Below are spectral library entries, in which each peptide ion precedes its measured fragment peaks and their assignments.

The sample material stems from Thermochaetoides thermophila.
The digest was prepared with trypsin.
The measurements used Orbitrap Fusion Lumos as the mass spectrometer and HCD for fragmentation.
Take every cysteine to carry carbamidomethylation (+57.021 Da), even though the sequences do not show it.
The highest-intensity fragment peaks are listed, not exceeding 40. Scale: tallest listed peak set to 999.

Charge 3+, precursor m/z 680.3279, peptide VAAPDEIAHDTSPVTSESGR
197.128|106 [internal PV] 213.087|83 [internal PD] 242.150|179 [b_3] 319.172|134 [y_3]
342.129|237 [internal PDE] 413.167|76 [internal APDE] 416.711|159 [y_8^2+] 427.219|59
448.215|72 [y_4] 455.213|77 [internal PDEI] 474.706|55 483.712|51
498.255|72 510.225|55 526.251|105 [internal PDEIA] 535.247|237 [y_5]
636.295|559 [y_6] 663.310|81 [y_13-H2O^2+] 672.312|69 [y_13^2+] 728.855|73 [y_14^2+]
735.362|143 [y_7] 778.336|75 793.375|104 [y_15^2+] 832.415|494 [y_8]
850.889|134 [y_16^2+] 879.382|53 890.411|72 [y_17-H2O^2+] 899.416|999 [y_17^2+]
919.447|186 [y_9] 925.930|66 [y_18-H2O^2+] 934.934|381 [y_18^2+] 948.406|92
966.415|111 970.452|277 [y_19^2+] 1019.441|56 1020.493|305 [y_10]
1037.456|58 1135.521|367 [y_11] 1272.580|351 [y_12] 1343.618|276 [y_13]
Confidence: 0.99

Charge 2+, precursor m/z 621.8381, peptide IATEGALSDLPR
185.128|270 [b_2] 192.179|66 201.123|80 [internal LS] 203.102|188 [internal TE-CO]
221.450|75 231.097|163 [internal TE] 249.158|89 258.109|96 [internal EGA]
268.166|119 [b_3-H2O] 272.171|161 [y_2] 277.153|92 279.559|84
286.176|109 [b_3] 353.967|81 385.256|291 [y_3] 437.737|94
454.229|116 [b_5-H2O] 500.281|112 [y_4] 525.262|97 [b_6-H2O] 555.427|91
558.822|93 587.315|490 [y_5] 644.353|232 700.398|410 [y_6]
717.888|428 771.435|143 [y_7] 774.428|112 802.943|102
828.456|999 [y_8] 932.487|109 933.497|152 957.500|240 [y_9]
1011.318|106 1011.473|99 1058.545|382 [y_10] 1129.580|256 [y_11]
Confidence: 0.99